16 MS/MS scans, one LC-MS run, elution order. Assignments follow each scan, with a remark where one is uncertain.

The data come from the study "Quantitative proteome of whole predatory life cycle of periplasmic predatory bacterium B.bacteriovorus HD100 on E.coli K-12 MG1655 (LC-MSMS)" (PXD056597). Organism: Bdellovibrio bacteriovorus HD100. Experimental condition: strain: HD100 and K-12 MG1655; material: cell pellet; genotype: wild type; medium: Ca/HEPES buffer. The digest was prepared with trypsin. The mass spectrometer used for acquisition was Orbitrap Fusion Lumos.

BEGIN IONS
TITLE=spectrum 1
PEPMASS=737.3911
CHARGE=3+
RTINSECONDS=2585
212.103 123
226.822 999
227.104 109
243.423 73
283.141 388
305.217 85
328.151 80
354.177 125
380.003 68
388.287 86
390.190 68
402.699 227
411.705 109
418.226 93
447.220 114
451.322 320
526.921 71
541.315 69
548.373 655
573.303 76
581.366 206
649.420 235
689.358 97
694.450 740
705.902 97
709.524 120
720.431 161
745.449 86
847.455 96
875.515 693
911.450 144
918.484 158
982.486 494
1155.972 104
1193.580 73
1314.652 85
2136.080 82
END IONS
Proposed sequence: (+304.21)-GEM(+15.99)TTAAPNAAPETPK(+304.21)
Confidence: strong, 90%
Peak annotations:
y(5) 875.515
y(2) 548.373
b(7) 982.486
internal-APN 283.141
y(1) 451.322
y(3) 649.420
b(7)-CH4SO 918.484
b(6) 911.450
internal-AAPN 354.177
whole tag 305.217
internal-PET 328.151
b(9) 1193.580

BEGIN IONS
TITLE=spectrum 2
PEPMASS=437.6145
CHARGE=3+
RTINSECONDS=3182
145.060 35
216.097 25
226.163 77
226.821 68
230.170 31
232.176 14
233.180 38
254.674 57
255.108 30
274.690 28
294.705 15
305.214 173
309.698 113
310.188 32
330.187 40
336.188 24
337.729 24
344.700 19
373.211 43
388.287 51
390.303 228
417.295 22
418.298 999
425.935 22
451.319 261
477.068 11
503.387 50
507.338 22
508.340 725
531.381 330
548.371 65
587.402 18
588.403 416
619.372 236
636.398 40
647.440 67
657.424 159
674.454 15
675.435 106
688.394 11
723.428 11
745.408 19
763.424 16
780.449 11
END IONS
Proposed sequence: (+304.21)-LIGSQGK(+304.21)
Confidence: very strong, 99%
Peak annotations:
b(1) 418.298
y(2) 508.340
b(3) 588.403
b(2) 531.381
y(1) 451.319
y(3)-NH3 619.372
a(1) 390.303
whole tag 305.214
b(4)-H2O 657.424
b(4) 675.435
y(1)²⁺ 226.163
a(4) 647.440
y(2)²⁺ 254.674
a(2) 503.387
y(3) 636.398
internal-GS 145.060
y(3)-NH3²⁺ 310.188
internal-SQ 216.097
y(5)-NH3 763.424
y(4) 723.428
y(5) 780.449

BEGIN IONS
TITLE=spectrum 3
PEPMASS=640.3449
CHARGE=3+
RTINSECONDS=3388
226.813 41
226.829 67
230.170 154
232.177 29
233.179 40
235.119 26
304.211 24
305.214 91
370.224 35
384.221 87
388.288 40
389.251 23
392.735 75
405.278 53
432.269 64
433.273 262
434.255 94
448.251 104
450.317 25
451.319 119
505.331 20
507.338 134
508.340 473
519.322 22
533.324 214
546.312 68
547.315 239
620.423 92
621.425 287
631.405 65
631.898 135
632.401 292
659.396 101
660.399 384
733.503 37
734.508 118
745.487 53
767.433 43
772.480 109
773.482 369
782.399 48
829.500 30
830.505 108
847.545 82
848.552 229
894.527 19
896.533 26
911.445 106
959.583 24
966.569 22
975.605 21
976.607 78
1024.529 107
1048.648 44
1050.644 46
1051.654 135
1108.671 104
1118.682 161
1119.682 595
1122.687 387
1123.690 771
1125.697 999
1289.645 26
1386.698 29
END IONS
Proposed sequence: (+304.21)-EVPHQIETYETLR
Confidence: strong, 90%
Peak annotations:
b(2) 533.324
y(8) 1024.529
y(7) 911.445
b(5)²⁺ 448.251
b(1) 434.255
whole tag 305.214
b(4)²⁺ 384.221
y(6) 782.399
b(4) 767.433
y(11) 1386.698
y(10) 1289.645
y(3) 389.251
a(2) 505.331

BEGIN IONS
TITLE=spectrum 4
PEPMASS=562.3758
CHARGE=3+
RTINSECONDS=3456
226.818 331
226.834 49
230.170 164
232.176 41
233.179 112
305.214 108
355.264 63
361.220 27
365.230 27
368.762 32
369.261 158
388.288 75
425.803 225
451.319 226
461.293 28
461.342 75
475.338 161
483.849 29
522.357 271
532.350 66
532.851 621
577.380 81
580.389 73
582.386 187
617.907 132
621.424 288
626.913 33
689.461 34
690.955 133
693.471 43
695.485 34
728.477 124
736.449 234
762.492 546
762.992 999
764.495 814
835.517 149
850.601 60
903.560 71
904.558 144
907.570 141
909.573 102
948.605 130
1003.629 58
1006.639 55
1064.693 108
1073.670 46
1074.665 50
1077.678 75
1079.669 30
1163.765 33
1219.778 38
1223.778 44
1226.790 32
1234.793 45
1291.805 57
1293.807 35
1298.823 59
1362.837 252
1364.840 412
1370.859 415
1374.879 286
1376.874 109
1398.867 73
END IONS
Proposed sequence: (+304.21)-K(+304.21)LVDVAK(+304.21)
Confidence: very strong, 99%
Peak annotations:
b(4)²⁺ 532.851
y(3) 621.424
y(2) 522.357
y(4) 736.449
y(1) 451.319
b(2)²⁺ 425.803
b(5)²⁺ 582.386
b(3)²⁺ 475.338
b(1)²⁺ 369.261
y(5) 835.517
b(6)²⁺ 617.907
y(6) 948.605
whole tag 305.214
b(4) 1064.693
b(2) 850.601
b(6) 1234.793
b(5) 1163.765

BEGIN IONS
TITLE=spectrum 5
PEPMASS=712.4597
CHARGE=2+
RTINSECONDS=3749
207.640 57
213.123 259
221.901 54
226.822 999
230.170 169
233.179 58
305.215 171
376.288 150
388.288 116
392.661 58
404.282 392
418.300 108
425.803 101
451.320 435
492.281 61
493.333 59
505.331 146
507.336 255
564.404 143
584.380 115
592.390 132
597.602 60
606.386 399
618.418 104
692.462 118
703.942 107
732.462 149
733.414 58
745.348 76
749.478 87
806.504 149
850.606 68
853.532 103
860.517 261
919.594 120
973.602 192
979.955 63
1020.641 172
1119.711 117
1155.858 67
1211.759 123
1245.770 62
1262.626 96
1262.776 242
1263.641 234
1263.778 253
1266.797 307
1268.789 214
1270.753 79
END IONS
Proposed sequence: (+304.21)-VTLNQIK(+304.21)
Confidence: very strong, 99%
Peak annotations:
y(1) 451.320
b(1) 404.282
b(5) 860.517
b(6) 973.602
y(6) 1020.641
whole tag 305.215
a(1) 376.288
y(4) 806.504
b(4) 732.462
b(2) 505.331
y(2) 564.404
y(5) 919.594
y(3) 692.462
precursor-NH3²⁺ 703.942
b(3) 618.418

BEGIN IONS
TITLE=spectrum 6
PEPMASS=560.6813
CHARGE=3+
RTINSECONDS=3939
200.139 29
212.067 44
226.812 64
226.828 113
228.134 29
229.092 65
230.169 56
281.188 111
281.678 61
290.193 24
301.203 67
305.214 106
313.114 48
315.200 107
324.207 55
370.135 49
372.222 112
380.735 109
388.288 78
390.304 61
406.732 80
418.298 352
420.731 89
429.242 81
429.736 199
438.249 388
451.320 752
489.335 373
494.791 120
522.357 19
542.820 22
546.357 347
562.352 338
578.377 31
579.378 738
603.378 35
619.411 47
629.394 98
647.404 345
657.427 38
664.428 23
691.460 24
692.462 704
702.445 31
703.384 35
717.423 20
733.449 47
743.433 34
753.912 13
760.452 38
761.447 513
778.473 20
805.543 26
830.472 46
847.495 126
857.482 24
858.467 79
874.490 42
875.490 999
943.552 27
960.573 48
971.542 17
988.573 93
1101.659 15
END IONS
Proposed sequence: (+304.21)-LAGTNNILQK(+304.21)
Confidence: very strong, 99%
Peak annotations:
b(6) 875.490
y(1) 451.320
y(2) 579.378
y(3) 692.462
b(5) 761.447
b(2) 489.335
b(1) 418.298
b(3) 546.357
b(4) 647.404
y(2)-NH3 562.352
a(6) 847.495
whole tag 305.214
b(4)-H2O 629.394
b(7) 988.573
b(6)-NH3 858.467
internal-NN 229.092
y(2)-NH3²⁺ 281.678
a(1) 390.304
a(7) 960.573
a(5) 733.449
a(4) 619.411
b(5)-H2O 743.433
internal-NI 228.134
internal-NI-CO 200.139
y(4) 805.543
y(2)²⁺ 290.193
b(6)-H2O 857.482
b(7)-NH3 971.542
b(8) 1101.659

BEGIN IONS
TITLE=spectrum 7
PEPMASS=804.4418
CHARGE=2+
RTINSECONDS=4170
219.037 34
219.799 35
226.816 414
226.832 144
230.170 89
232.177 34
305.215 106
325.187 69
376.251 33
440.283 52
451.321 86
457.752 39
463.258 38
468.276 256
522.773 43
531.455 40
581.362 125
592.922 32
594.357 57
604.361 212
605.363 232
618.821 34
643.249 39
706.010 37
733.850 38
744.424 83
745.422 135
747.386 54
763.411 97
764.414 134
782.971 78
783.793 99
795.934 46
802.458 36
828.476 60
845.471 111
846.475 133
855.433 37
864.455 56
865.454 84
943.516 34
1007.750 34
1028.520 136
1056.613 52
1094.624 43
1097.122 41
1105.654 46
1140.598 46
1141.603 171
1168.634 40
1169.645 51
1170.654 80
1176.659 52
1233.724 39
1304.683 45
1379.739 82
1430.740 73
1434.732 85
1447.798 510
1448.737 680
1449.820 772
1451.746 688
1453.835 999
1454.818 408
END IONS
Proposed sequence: (+304.21)-YLYTPINYTR
Confidence: strong, 90%
Peak annotations:
b(1) 468.276
b(2) 581.362
b(4) 845.471
whole tag 305.215
y(6) 763.411
b(3) 744.424
y(7) 864.455
a(1) 440.283
b(7) 1169.645
precursor-NH3²⁺ 795.934
y(9) 1140.598

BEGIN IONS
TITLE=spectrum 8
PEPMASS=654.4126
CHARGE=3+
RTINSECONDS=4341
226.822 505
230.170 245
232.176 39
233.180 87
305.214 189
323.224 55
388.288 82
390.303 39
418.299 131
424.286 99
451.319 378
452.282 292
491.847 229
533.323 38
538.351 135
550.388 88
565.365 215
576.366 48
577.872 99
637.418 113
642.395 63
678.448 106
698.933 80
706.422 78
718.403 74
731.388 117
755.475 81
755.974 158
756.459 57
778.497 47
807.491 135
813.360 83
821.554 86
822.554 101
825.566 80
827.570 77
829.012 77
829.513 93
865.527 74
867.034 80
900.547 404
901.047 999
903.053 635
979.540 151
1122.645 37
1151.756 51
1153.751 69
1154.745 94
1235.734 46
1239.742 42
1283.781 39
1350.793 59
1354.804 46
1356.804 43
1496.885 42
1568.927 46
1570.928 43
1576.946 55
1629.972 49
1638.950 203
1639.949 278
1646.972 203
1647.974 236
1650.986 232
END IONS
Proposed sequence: (+304.21)-FLLEGDK(+304.21)VK(+304.21)
Confidence: very strong, 99%
Peak annotations:
y(1) 451.319
b(1) 452.282
y(3)²⁺ 491.847
b(2) 565.365
whole tag 305.214
b(6) 979.540
b(4) 807.491
b(3) 678.448
y(5)²⁺ 577.872
a(1) 424.286
y(5) 1154.745
y(2) 550.388
y(8)²⁺ 755.475
y(7)²⁺ 698.933
b(7)²⁺ 706.422
y(6)²⁺ 642.395
y(6) 1283.781

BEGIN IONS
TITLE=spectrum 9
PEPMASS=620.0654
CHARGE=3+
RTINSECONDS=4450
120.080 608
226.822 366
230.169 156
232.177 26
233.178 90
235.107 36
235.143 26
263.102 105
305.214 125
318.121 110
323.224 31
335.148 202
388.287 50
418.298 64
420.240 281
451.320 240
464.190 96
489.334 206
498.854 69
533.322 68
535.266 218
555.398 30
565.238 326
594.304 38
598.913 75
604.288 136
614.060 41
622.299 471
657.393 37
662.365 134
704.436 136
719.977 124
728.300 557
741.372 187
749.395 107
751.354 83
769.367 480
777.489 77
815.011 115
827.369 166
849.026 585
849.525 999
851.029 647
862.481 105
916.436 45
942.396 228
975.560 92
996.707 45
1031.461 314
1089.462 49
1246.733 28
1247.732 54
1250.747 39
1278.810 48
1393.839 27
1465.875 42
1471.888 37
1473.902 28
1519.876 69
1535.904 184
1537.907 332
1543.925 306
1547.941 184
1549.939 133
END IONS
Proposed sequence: (+304.21)-DLESILK(+304.21)K(+304.21)
Confidence: strong, 90%
Peak annotations:
b(1) 420.240
y(1) 451.320
b(7)²⁺ 704.436
b(3) 662.365
whole tag 305.214
y(7)²⁺ 719.977
b(4) 749.395
b(5) 862.481
b(6) 975.560
y(5)²⁺ 598.913
y(3)²⁺ 498.854
b(2) 533.322
y(3) 996.707
precursor-H2O³⁺ 614.060
y(4)²⁺ 555.398

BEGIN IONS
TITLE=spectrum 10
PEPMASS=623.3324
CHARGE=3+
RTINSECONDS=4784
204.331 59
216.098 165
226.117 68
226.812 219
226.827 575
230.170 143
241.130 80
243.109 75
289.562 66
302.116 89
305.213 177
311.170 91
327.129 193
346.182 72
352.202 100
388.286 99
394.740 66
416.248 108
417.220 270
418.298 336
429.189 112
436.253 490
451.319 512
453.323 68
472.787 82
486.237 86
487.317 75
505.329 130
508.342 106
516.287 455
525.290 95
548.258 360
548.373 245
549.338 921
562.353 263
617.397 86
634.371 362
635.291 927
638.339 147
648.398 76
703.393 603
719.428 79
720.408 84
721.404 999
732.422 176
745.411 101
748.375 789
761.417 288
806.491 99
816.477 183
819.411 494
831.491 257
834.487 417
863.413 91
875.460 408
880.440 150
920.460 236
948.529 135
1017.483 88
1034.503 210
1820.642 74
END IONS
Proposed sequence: (+304.21)-LSESINTALSMANGR
Confidence: weak, 50%
Other possibilities: (+304.21)-LSESINTAISMANGR [weak, 50%]
Mass alone cannot separate the I and L versions.
Peak annotations for the first candidate:
b(4) 721.404
y(6) 635.291
y(7) 748.375
b(4)-H2O 703.393
y(8) 819.411
b(5) 834.487
b(3) 634.371
y(5) 548.258
b(1) 418.298
y(4) 417.220
y(9) 920.460
y(10) 1034.503
b(5)-H2O 816.477
whole tag 305.213
internal-NT 216.098
b(6) 948.529
b(2) 505.329
a(5) 806.491
y(10)-NH3 1017.483
b(2)-H2O 487.317
internal-ANG 243.109
y(3) 346.182

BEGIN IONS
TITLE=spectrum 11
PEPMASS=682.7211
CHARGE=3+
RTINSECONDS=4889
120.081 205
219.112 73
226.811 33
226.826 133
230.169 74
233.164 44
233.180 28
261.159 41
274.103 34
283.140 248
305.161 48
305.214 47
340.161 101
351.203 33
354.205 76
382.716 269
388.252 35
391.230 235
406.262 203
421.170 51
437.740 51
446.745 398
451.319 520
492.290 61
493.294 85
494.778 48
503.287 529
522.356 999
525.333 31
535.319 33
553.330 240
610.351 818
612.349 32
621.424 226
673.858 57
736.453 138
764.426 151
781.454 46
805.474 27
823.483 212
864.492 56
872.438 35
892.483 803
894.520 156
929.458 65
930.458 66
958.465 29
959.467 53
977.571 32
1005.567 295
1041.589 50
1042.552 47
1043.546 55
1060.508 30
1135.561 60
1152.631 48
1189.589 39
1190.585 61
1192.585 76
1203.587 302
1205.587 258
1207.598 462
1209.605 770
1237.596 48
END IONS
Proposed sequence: (+304.21)-TFGPGQLFASDVAK(+304.21)
Confidence: very strong, 99%
Peak annotations:
y(2) 522.356
b(3) 610.351
b(6) 892.483
y(1) 451.319
b(7) 1005.567
internal-PGQ 283.140
b(2) 553.330
y(3) 621.424
y(5) 823.483
imm(F) 120.081
b(1) 406.262
y(6) 894.520
b(5) 764.426
y(4) 736.453
internal-GPGQ 340.161
internal-FA 219.112
a(6) 864.492
internal-FASD 421.170
y(7) 1041.589
b(8) 1152.631
whole tag 305.214
internal-LF-CO 233.164
internal-LF 261.159
internal-ASD 274.103
b(2)-H2O 535.319
a(7) 977.571
a(2) 525.333
y(5)-H2O 805.474

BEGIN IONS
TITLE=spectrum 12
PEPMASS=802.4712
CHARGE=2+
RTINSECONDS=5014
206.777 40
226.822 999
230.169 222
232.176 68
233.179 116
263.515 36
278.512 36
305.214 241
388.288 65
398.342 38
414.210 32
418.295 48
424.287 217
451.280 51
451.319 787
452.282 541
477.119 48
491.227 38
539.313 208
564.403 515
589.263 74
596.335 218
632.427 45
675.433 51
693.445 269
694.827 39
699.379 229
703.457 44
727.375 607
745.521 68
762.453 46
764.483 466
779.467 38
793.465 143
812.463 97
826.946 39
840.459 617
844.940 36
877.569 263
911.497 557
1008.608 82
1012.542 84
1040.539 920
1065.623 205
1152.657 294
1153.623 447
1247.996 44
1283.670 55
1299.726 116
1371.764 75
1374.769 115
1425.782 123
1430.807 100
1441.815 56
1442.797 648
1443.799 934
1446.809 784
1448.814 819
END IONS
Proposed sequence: (+304.21)-FSGMLAEIK(+304.21)
Confidence: very strong, 99%
Peak annotations:
b(7) 1040.539
y(1) 451.319
b(5) 840.459
b(4) 727.375
b(6) 911.497
b(1) 452.282
y(2) 564.403
y(4) 764.483
b(8) 1153.623
y(8) 1152.657
y(3) 693.445
y(5) 877.569
whole tag 305.214
a(4) 699.379
b(3) 596.335
a(1) 424.287
b(2) 539.313
y(7) 1065.623
precursor-H2O²⁺ 793.465
a(5) 812.463
a(7) 1012.542
y(6) 1008.608
y(3)-H2O 675.433

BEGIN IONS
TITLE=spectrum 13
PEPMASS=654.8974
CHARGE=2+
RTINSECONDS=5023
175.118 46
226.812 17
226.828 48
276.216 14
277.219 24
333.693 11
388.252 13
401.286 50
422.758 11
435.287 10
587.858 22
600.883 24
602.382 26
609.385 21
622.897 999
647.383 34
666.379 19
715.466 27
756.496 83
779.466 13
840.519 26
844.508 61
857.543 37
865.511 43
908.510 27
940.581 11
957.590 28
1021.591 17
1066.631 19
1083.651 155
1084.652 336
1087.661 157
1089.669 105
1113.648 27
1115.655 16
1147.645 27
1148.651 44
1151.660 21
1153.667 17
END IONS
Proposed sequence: (+304.21)-M(+15.99)TLLELIR
Confidence: strong, 90%
Peak annotations:
precursor-CH4SO²⁺ 622.897
y(6) 756.496
b(5)-CH4SO 844.508
y(3) 401.286
y(1) 175.118
y(7) 857.543
b(6)-CH4SO 957.590
b(5) 908.510
b(4)-CH4SO 715.466
b(3)-CH4SO 602.382
y(7)-NH3 840.519
b(3) 666.379
b(6) 1021.591
b(4) 779.466

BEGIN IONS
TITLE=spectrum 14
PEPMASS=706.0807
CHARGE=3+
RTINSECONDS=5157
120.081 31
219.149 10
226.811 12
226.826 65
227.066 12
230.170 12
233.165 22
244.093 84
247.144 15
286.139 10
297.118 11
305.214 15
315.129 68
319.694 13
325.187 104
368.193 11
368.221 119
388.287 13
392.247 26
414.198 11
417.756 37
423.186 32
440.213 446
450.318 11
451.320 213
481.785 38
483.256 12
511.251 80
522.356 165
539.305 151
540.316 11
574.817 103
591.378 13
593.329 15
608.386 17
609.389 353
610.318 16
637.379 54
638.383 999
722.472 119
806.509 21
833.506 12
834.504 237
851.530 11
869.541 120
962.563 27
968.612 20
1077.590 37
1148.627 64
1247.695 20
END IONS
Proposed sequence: (+304.21)-SFVPVQDAVFLSAK(+304.21)
Confidence: very strong, 99%
Peak annotations:
b(3) 638.383
internal-PVQD 440.213
y(3) 609.389
b(5) 834.504
y(1) 451.320
y(2) 522.356
y(5) 869.541
y(4) 722.472
internal-PVQ 325.187
internal-QD 244.093
internal-PVQDA 511.251
internal-QDA 315.129
b(8) 1148.627
b(7) 1077.590
imm(F) 120.081
b(6) 962.563
b(1) 392.247
a(5) 806.509
b(9) 1247.695
y(6) 968.612
internal-PVQDAV 610.318
whole tag 305.214
internal-FV 247.144
y(3)-H2O 591.378
internal-VQDA 414.198
y(5)-H2O 851.530
internal-FV-CO 219.149
internal-DAV 286.139

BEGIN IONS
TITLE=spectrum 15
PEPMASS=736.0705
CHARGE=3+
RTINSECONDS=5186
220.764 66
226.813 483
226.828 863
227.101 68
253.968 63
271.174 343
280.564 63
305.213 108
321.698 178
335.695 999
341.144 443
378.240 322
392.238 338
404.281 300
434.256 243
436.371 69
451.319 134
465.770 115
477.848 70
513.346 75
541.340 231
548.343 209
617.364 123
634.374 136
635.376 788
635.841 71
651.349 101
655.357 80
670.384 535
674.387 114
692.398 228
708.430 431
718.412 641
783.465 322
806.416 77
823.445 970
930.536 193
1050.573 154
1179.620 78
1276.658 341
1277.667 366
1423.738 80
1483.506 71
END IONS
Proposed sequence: (+304.21)-VHEIFPENIPAFVSFR
Confidence: very strong, 99%
Peak annotations:
b(3)²⁺ 335.695
y(7) 823.445
b(3) 670.384
internal-PEN 341.144
y(11) iso1 1277.667
b(2)²⁺ 271.174
y(11) 1276.658
b(4)²⁺ 392.238
b(4) 783.465
b(1) 404.281
b(2) 541.340
b(5) 930.536
y(9) 1050.573
b(5)²⁺ 465.770
whole tag 305.213
y(12) 1423.738
y(5) 655.357
y(10) 1179.620
y(7)-NH3 806.416
a(2) 513.346
b(8)²⁺ 635.841
internal-PE 227.101

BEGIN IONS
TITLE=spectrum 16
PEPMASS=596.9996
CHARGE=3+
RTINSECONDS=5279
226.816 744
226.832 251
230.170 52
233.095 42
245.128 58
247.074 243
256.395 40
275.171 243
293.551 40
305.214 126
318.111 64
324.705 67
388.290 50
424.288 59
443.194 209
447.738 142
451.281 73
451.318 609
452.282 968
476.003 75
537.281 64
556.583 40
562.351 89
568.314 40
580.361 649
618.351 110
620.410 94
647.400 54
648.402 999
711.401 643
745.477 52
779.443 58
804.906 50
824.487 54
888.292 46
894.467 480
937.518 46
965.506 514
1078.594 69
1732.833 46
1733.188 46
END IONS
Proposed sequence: (+304.21)-FPVMDAIMEK(+304.21)
Confidence: very strong, 99%
Peak annotations:
b(3) 648.402
b(1) 452.282
y(2) 580.361
y(3) 711.401
y(1) 451.318
b(6) 965.506
b(5) 894.467
internal-MD 247.074
internal-PVMD 443.194
whole tag 305.214
a(3) 620.410
y(2)-H2O 562.351
b(7) 1078.594
internal-MDA 318.111
a(1) 424.288
b(4) 779.443
y(4) 824.487